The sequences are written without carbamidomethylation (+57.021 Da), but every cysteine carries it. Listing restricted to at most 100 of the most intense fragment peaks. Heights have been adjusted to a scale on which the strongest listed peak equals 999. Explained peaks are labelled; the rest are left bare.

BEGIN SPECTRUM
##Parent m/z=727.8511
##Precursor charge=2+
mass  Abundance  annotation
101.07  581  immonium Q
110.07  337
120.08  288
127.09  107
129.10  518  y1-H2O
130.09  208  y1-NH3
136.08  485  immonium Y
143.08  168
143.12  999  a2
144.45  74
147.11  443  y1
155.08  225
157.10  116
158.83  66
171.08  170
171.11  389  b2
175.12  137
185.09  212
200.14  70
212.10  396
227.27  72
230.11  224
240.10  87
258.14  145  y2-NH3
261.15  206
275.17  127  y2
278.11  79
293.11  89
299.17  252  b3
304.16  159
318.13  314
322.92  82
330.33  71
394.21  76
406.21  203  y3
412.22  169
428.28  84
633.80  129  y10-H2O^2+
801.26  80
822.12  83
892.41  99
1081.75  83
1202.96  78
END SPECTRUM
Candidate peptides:
* AVQTYEQTQMQK [0.99]
Mods: none | Molecular formula: C61H99N17O22S | Calculated mass: 1453.6871 Da | Error: +0.4 ppm | Neutral mass: 1453.688 Da

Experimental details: The peptides result from digestion with trypsin. MS/MS acquired on Q Exactive. The peak lists were processed by MaxQuant, which moves fragments of known charge to their 1+ m/z.